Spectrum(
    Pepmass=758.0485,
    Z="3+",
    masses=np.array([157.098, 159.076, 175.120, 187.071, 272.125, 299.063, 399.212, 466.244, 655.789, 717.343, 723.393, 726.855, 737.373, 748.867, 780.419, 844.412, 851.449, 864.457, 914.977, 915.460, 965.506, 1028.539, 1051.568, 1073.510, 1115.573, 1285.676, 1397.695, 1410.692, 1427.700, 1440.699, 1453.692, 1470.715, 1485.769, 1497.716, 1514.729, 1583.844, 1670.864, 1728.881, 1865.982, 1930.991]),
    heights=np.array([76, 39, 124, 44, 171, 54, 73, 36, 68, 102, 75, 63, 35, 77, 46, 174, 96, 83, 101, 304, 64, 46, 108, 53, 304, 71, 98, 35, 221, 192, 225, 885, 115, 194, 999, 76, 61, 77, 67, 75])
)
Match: GVDATTGSLGQGISIAGGM(+15.99)ALSHR - 0.99
Modifications: oxidation on M19 | Precursor mass error: -1.8 ppm | Backbone bonds with an ion: 15 of 23 | Measured neutral mass: 2271.124 Da | Residues whose order the peaks leave open: G1-V2, L9-Q11, G12-I13, G18-L21, S22-H23
Assignments: {"915.460": "y9", "1115.573": "y11", "844.412": "y8", "272.125": "b3", "175.120": "y1", "1485.769": "b17", "1051.568": "y11-CH4SO", "914.977": "y19++", "851.449": "y9-CH4SO", "864.457": "y18++", "157.098": "b2", "1583.844": "y16", "723.393": "y7-CH4SO", "399.212": "y3", "1285.676": "y13", "965.506": "y20++", "1670.864": "y17", "780.419": "y8-CH4SO", "1028.539": "y10"}

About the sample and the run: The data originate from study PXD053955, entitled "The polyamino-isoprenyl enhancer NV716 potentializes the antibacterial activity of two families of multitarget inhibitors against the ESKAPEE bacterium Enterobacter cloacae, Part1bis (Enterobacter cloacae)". The sample was obtained from Enterobacter cloacae. Sample conditions: strain: ATCC 23355; material: cell lysate; extract: streptavidin enrichment of click-labelled proteins. Proteins were digested with trypsin. Instrument used: Q Exactive Plus. Fragment m/z values are singly charged equivalents where a charge could be assigned, and as recorded otherwise.